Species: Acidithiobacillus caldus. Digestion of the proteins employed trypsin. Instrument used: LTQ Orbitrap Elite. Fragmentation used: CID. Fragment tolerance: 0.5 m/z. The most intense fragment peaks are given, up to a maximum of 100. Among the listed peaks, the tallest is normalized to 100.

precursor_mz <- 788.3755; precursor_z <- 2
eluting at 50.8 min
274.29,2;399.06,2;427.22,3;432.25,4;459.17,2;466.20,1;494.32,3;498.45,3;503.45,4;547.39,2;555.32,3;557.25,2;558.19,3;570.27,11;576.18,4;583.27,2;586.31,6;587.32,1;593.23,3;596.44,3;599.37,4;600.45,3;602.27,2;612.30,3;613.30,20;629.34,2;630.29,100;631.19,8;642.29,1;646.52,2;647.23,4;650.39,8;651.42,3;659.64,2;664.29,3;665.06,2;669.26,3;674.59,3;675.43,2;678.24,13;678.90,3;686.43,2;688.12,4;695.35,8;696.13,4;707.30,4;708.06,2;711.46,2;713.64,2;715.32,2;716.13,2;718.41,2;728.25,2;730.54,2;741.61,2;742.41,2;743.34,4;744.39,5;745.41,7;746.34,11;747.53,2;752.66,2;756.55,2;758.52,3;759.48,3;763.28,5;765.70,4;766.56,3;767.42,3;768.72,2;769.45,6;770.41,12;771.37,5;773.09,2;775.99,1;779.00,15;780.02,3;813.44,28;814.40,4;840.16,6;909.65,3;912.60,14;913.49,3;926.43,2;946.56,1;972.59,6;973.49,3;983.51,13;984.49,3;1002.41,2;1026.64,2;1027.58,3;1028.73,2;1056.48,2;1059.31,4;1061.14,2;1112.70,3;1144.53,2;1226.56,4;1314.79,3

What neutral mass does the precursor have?
1574.736 Da [(m/z − 1.00728) × 2].

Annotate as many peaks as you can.
432.25  y4
503.45  y5
650.39  y6
813.44  y7
912.60  y8
983.51  y9
1112.70  y10
1226.56  y11
678.24  y12²⁺
593.23  b5
664.29  b6
763.28  b7
926.43  b8
1314.79  b12
576.18  b5-NH3
647.23  b6-NH3
745.41  b7-H2O
746.34  b7-NH3
651.42  y6 13C
747.53  b7-NH3 13C
814.40  y7 13C
913.49  y8 13C
984.49  y9 13C

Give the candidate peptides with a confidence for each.
YGENEAVYFAGIDK 99%

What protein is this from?
3-hydroxyacyl-[acyl-carrier-protein] dehydratase FabZ (fabZ, A0A1E7YKA0), residues 81 to 94.

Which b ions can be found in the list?
b5, b6, b7, b8 and b12.

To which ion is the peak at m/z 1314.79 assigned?
The identity of the m/z 1314.79 peak is b12: the first 12 residues (YGENEAVYFAGI), charge 1+.

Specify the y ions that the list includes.
y4, y5, y6, y7, y8, y9, y10, y11 and y12.